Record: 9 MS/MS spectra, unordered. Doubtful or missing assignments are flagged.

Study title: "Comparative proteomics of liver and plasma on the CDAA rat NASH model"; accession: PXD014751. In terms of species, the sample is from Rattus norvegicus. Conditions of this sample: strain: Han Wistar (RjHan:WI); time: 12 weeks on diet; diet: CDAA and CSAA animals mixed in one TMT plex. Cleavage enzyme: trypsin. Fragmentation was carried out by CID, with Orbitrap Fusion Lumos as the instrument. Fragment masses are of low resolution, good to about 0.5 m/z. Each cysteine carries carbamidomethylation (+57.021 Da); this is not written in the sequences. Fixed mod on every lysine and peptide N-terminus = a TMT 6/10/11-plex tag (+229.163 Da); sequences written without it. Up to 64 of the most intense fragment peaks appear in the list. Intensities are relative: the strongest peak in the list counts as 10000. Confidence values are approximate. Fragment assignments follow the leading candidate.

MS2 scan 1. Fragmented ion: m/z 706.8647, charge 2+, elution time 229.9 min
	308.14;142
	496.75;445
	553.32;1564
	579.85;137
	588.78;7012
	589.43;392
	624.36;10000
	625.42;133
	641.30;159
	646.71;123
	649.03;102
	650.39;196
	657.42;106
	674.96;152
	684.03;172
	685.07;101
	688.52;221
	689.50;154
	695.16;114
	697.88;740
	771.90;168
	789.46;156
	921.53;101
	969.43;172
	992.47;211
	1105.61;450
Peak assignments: none made
Peptide: unidentified

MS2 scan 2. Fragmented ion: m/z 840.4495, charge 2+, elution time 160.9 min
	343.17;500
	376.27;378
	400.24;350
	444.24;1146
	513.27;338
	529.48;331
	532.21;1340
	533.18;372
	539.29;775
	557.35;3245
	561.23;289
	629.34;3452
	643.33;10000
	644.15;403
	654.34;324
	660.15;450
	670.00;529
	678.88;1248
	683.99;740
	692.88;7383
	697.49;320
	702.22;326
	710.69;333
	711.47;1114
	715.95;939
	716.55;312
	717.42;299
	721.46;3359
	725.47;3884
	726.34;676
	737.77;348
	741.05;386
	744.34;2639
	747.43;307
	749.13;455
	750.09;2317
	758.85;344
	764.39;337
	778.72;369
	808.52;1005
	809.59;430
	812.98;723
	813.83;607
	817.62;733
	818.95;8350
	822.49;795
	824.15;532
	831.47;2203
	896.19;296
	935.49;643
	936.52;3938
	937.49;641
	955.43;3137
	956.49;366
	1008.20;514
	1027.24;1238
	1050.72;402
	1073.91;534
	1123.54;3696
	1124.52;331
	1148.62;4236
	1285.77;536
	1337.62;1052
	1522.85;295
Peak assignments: none made
Peptide: unassigned

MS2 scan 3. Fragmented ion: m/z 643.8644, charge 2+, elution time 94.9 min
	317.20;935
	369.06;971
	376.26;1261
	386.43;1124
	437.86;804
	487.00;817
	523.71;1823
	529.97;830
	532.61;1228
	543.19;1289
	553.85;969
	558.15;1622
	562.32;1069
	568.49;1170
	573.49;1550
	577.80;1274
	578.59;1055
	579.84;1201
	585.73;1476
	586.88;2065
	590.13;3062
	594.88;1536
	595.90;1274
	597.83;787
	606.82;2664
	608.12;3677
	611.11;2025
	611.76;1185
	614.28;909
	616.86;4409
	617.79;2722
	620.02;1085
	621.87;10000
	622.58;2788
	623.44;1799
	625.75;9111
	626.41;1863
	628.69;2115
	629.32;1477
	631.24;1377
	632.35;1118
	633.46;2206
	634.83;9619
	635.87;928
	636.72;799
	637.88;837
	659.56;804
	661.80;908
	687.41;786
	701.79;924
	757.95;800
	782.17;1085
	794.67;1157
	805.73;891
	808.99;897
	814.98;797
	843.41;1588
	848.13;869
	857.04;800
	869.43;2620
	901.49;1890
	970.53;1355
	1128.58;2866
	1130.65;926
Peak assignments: y6 at 558.15; y9 +PLT at 869.43; y10 +T at 970.53; b1 +S at 317.20; b7 at 901.49; p-H2O(2+) at 634.83
Peptide: STPLTATPGGR (0.70)

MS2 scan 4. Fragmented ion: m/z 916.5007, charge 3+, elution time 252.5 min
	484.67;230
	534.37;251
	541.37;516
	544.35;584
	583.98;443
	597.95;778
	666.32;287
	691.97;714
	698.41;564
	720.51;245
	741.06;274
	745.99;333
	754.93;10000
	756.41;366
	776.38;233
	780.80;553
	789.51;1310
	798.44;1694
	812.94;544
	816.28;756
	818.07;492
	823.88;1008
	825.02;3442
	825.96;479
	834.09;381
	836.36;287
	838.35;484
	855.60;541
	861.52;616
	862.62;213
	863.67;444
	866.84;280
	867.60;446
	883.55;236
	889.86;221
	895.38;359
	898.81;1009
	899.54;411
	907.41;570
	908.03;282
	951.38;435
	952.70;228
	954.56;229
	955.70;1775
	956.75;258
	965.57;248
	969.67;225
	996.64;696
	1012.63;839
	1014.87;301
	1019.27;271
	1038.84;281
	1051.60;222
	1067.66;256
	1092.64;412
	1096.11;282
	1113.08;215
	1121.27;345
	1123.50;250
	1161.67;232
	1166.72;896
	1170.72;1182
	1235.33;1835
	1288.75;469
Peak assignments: none made
Peptide: unidentified

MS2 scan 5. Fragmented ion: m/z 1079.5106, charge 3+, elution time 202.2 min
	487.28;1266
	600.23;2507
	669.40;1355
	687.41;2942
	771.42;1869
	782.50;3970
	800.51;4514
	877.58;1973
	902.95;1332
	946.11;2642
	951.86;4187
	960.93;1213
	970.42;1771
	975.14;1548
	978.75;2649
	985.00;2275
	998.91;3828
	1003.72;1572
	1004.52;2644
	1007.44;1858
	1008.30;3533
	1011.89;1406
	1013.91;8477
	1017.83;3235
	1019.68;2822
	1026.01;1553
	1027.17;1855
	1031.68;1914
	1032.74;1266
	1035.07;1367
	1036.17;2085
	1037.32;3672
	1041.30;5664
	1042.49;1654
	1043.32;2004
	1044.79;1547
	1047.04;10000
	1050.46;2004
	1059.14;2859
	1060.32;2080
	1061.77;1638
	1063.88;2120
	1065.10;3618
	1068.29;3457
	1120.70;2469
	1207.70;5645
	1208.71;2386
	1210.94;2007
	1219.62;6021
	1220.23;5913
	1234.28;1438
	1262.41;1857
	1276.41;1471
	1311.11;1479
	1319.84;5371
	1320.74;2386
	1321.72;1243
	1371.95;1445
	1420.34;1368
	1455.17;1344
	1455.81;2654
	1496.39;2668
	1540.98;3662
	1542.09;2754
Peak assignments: none made
Peptide: no reliable match

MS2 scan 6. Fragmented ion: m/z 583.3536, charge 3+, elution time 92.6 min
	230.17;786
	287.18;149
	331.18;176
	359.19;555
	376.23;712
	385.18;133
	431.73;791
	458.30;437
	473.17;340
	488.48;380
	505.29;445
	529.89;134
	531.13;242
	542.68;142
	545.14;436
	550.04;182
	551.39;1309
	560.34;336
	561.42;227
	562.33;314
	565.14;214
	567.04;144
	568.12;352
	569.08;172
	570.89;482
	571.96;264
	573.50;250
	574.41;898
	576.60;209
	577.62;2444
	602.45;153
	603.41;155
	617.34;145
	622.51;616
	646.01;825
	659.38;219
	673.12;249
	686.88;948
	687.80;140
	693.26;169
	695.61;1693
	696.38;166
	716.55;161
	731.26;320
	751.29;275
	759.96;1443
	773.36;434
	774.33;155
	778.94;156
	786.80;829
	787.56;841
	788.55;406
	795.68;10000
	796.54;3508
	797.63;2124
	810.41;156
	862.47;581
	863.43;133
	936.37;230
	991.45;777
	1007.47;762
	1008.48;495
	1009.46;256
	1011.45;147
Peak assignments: y1 +K at 376.23; y2 +E at 505.29; y3 +K at 862.47; y3(2+) at 431.73; y4(2+) +I at 488.48; y7(2+) +SNN at 646.01; y8(2+) +V at 695.61; b2 +EV at 458.30; b4 +SN at 659.38; b5 +N at 773.36; b7(2+) +IK at 622.51; p-H2O(3+) at 577.62; b5 isotope at 774.33; y3 isotope at 863.43
Peptide: EVSNNIKEK (0.98)

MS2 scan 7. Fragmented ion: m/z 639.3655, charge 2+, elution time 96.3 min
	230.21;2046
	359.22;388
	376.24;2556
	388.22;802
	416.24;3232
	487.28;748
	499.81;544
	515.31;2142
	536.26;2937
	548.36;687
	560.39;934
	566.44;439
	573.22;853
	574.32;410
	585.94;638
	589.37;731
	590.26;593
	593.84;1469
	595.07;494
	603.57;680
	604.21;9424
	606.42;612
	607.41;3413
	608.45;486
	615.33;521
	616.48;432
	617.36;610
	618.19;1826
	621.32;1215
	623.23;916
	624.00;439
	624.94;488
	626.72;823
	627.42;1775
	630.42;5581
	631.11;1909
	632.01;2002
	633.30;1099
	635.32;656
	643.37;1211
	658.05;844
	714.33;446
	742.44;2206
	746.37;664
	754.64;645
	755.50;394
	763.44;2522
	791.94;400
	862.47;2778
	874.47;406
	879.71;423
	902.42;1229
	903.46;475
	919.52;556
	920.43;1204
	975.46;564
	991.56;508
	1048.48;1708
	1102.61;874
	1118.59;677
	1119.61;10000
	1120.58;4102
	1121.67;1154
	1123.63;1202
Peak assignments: y1 +K at 376.24; y2 +C at 536.26; y3 +V at 635.32; y4 +Q at 763.44; y5 +V at 862.47; y6 +E at 991.56; b2 +GE at 416.24; b3 +V at 515.31; b4 +Q at 643.37; b5 +V at 742.44; b6 +C at 902.42; y1-NH3 at 359.22; y3-H2O at 617.36; y4-NH3 at 746.37; a2 at 388.22; a3 at 487.28; a4 at 615.33; a6 at 874.47; p-H2O(2+) at 630.42; b6 isotope at 903.46
Peptide: GEVQVCK (0.95)

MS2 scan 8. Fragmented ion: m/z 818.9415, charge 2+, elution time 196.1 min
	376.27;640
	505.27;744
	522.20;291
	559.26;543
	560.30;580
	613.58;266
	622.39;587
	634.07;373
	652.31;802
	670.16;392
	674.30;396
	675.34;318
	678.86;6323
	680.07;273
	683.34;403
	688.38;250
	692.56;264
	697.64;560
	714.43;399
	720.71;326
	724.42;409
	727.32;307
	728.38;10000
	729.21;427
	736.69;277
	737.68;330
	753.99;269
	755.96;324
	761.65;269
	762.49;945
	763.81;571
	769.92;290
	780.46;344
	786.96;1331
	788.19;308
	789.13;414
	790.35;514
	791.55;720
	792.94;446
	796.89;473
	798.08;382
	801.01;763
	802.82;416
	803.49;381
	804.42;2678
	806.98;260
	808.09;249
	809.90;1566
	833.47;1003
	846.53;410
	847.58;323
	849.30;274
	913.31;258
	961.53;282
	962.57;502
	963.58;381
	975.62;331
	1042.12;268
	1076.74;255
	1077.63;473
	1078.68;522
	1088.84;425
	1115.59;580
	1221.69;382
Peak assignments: none made
Peptide: not identified

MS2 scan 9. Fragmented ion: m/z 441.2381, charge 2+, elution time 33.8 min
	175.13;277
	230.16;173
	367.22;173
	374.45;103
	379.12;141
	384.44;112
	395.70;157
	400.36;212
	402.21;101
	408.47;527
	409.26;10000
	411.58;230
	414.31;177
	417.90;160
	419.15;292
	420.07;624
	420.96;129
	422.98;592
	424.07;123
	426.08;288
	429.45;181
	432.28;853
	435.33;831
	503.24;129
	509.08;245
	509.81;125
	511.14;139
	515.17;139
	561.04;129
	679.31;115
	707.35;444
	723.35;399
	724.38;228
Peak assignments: none made
Peptide: not identified